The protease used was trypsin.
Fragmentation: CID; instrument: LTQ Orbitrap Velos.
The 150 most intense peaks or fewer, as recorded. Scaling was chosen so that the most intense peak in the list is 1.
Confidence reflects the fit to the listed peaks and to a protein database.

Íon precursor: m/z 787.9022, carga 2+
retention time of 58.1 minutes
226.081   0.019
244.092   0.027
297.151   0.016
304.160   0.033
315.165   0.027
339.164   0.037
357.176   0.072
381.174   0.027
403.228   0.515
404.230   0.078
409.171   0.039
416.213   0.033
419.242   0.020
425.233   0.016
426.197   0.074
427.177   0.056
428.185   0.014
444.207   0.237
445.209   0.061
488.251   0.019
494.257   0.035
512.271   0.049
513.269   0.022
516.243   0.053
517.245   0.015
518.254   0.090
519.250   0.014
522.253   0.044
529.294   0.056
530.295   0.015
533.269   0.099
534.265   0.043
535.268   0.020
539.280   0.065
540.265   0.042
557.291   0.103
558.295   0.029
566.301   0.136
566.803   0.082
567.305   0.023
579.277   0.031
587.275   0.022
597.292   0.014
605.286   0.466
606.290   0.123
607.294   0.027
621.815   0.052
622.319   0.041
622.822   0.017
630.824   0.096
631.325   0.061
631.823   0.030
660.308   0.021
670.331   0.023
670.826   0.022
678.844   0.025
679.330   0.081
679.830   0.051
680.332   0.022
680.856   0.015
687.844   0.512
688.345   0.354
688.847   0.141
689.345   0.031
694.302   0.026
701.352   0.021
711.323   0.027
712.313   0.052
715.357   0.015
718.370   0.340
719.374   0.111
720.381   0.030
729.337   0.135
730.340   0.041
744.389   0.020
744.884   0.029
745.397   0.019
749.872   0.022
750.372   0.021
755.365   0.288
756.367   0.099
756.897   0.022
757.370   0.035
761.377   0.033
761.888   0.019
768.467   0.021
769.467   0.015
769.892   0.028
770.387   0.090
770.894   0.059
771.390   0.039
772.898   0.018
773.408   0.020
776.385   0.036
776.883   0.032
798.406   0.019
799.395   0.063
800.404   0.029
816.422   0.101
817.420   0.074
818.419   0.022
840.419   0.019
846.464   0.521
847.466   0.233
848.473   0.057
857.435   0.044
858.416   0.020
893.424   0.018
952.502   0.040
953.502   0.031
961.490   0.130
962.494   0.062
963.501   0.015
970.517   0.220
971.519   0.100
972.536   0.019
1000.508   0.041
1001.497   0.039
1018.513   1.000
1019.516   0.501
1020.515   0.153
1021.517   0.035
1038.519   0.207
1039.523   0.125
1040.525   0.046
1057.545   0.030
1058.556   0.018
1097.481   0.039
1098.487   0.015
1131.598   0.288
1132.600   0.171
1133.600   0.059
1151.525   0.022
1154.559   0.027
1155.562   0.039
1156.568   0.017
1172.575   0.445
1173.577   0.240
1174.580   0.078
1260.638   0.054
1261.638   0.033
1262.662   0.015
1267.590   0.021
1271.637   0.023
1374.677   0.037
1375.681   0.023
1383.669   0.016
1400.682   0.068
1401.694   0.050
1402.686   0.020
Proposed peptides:
  SLNEIGDKISDVER | very high
Elemental formula: C65H111N19O26
Bond coverage: 13 of 13
Order taken from the database: none
Fragment annotation: 1018.513 -> y9, 846.464 -> y7, 403.228 -> y3, 687.844 -> y12^2, 1019.516 -> y9 13C, 605.286 -> y5, 1172.575 -> b11, 688.345 -> y12^2 13C, 718.370 -> y6, 1131.598 -> y10, 1173.577 -> b11 13C, 444.207 -> b4, 847.466 -> y7 13C, 970.517 -> b9, 1132.600 -> y10 13C, 1020.515 -> y9 13C2, 688.847 -> y12^2 13C2, 566.301 -> y10^2, 729.337 -> b7, 961.490 -> y8, 606.290 -> y5 13C, 719.374 -> y6 13C, 557.291 -> b5, 971.519 -> b9 13C, 630.824 -> y11^2, 518.254 -> y4, 566.803 -> y10^2 13C, 679.330 -> y12-NH3^2, 404.230 -> y3 13C, 1174.580 -> b11 13C2, 426.197 -> b4-H2O, 357.176 -> internal LNE, 1400.682 -> b13, 539.280 -> b5-H2O, 962.494 -> y8 13C, 631.325 -> y11^2 13C, 445.209 -> b4 13C, 1133.600 -> y10 13C2, 848.473 -> y7 13C2, 427.177 -> b4-NH3, 529.294 -> a5, 1260.638 -> y11, 712.313 -> b7-NH3, 621.815 -> y11-H2O^2, 679.830 -> y12-NH3^2 13C, 1401.694 -> b13 13C, 857.435 -> b8, 540.265 -> b5-NH3, 1000.508 -> y9-H2O, 622.319 -> y11-H2O^2 13C, 730.340 -> b7 13C, 952.502 -> b9-H2O, 1374.677 -> y12, 339.164 -> internal LNE-H2O, 1021.517 -> y9 13C3, 304.160 -> y2, 416.213 -> a4, 1261.638 -> y11 13C, 689.345 -> y12^2 13C3, 953.502 -> b9-H2O 13C, 1057.545 -> b10, 631.823 -> y11^2 13C2, 720.381 -> y6 13C2, 558.295 -> b5 13C, 315.165 -> b3, 244.092 -> internal NE, 1154.559 -> b11-H2O, 711.323 -> b7-H2O, 607.294 -> y5 13C2, 678.844 -> y12-H2O^2, 1375.681 -> y12 13C, 1271.637 -> b12, 567.305 -> y10^2 13C2, 680.332 -> y12-NH3^2 13C2, 587.275 -> y5-H2O, 744.389 -> y13^2, 1402.686 -> b13 13C2, 226.081 -> internal NE-H2O, 1058.556 -> b10 13C, 622.822 -> y11-H2O^2 13C2, 1383.669 -> b13-NH3, 297.151 -> b3-H2O, 963.501 -> y8 13C2, 530.295 -> a5 13C, 428.185 -> b4-NH3 13C